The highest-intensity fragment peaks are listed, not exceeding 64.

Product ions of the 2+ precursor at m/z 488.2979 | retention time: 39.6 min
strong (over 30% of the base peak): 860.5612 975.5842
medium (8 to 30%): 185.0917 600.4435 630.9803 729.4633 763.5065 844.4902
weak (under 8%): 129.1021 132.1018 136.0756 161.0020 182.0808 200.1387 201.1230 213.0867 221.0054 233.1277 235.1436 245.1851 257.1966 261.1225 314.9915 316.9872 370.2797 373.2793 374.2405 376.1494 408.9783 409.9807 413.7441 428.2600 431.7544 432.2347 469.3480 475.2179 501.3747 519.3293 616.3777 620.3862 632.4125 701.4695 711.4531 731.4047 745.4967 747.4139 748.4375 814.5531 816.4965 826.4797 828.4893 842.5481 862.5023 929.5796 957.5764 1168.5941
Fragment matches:
- 860.5612: y7
- 975.5842: precursor
- 763.5065: y6
- 729.4633: internal PYVKKL
- 600.4435: y5
- 844.4902: b7
- 185.0917: a2
- 501.3747: y4
- 136.0756: immonium Y
- 376.1494: b3
- 373.2793: y3
- 213.0867: b2
- 233.1277: internal PY-CO
- 132.1018: y1
- 816.4965: a7
- 245.1851: y2
- 261.1225: internal PY
- 469.3480: internal VKKL
- 475.2179: b4
- 616.3777: internal PYVKK
- 731.4047: b6
- 370.2797: internal KKL
- 519.3293: internal YVKK
- 257.1966: internal KK
- 413.7441: b7-H2O^2
- 826.4797: b7-H2O
Call: DPYVKKLL (firm, 98%)
PTMs: none
Molecular formula: C47H78N10O12
Monoisotopic mass: 974.5801 Da
Matched intensity: 77%
Bond coverage: 7 of 7
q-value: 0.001
Source protein: SNARE-associated protein Snapin (SNAPIN, O95295)
Protein positions: 79-86
Taxon: Homo sapiens
Measured neutral mass: 974.581 Da
Order not fixed by the main ion series: none

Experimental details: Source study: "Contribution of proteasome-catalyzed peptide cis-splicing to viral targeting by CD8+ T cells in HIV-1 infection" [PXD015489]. Taxonomy: Homo sapiens. The study asks whether proteasome-catalyzed peptide cis-splicing generates HLA class I-bound HIV-1 epitopes on infected cells. HLA-I peptides were immunoprecipitated from HIV-1-infected and uninfected human cell lines (C8166 T cells and CD4.221 single HLA allele transfectants) and sequenced de novo by LC-MS/MS to find spliced viral peptides. Experimental condition: strain: C8166; material: T cell line cells; treatment: HIV-1 IIIB infection; extract: HLA class I-bound peptides (W6/32 immunoprecipitation). No protease digestion was performed before the peptides were measured. Spectrometer: Orbitrap Fusion Lumos.